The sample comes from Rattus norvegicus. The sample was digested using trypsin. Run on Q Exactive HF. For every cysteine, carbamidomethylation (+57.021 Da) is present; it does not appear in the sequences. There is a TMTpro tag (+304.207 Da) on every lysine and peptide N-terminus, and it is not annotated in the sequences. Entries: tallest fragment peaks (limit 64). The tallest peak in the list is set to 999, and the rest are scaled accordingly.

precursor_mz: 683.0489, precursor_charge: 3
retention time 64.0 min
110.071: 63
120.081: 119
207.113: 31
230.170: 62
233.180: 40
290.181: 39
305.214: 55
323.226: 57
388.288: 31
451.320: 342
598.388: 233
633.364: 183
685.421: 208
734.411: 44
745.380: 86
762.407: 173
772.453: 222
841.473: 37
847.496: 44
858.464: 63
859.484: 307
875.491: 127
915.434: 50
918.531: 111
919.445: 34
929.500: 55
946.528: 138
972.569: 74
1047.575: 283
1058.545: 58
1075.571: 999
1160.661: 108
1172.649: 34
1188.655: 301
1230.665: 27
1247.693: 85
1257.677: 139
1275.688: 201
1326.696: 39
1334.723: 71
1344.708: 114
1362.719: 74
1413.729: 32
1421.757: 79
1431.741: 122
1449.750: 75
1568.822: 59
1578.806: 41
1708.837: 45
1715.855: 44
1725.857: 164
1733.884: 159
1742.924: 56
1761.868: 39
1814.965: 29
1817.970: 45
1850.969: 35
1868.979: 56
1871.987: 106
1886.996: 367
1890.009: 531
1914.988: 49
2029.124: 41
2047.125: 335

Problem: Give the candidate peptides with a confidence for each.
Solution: RGDELAELSSSFK 0.99

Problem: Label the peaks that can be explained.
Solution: 120.081 = immonium F; 305.214 = intact tag; 451.320 = y1; 598.388 = y2; 633.364 = b3; 685.421 = y3; 734.411 = a4; 745.380 = b4-NH3; 762.407 = b4; 772.453 = y4; 841.473 = y5-H2O; 847.496 = a5; 858.464 = b5-NH3; 859.484 = y5; 875.491 = b5; 918.531 = a6; 929.500 = b6-NH3; 946.528 = b6; 972.569 = y6; 1047.575 = a7; 1058.545 = b7-NH3; 1075.571 = b7; 1160.661 = a8; 1172.649 = y8; 1188.655 = b8; 1247.693 = a9; 1257.677 = b9-H2O; 1275.688 = b9; 1334.723 = a10; 1344.708 = b10-H2O; 1362.719 = b10; 1421.757 = a11; 1431.741 = b11-H2O; 1449.750 = b11; 1568.822 = y12-H2O; 1578.806 = b12-H2O; 2047.125 = p

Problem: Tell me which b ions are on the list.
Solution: b3, b4, b5, b6, b7, b8, b9, b10 and b11.

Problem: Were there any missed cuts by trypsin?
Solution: 1, on the C-terminal side of R1.

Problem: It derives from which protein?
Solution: Spectrin repeat containing nuclear envelope protein 1 (Syne1, A0ABK0LEP2), residues 1193 to 1205 (shared; other genes: 2).